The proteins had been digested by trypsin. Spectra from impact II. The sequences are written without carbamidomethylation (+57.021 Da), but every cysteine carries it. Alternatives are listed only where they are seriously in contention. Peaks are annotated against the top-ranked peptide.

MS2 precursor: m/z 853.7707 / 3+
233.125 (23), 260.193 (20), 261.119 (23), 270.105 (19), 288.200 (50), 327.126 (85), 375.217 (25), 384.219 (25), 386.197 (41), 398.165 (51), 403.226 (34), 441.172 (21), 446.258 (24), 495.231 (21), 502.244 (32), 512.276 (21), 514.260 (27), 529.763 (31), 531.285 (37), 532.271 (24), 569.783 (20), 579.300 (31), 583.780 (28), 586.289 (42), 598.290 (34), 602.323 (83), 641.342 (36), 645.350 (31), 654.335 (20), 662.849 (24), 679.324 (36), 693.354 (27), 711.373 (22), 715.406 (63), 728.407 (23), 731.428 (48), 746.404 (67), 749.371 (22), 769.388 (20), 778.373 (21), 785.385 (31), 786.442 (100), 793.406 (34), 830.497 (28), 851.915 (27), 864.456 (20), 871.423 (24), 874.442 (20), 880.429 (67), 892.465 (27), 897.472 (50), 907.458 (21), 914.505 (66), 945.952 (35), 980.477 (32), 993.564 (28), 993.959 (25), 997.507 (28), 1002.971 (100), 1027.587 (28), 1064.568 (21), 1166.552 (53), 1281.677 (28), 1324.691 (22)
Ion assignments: y2 +LK (260.19); y3 +N[Deamidated] (375.22); y4 +A (446.26); y7 +TAI (731.43); y8 +V (830.50); y9 +Y (993.56); b8 (874.44); b9(2+) +E (502.24); b10 +Y (1166.55); b10(2+) (583.78); y17-18(2+) (980.48)
Match: LGGRPTYEEYLGTEYVTAIAN[Deamidated]LK
Posterior probability: 85%
Alternative assignments: anything else (15%)
Monoisotopic mass: 2558.2904 Da
Matched intensity: 15%
Bonds covered: 9 of 22
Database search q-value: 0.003
Stretches of unproven order: L1-E8, L11-E14, T17-I19, L22-K23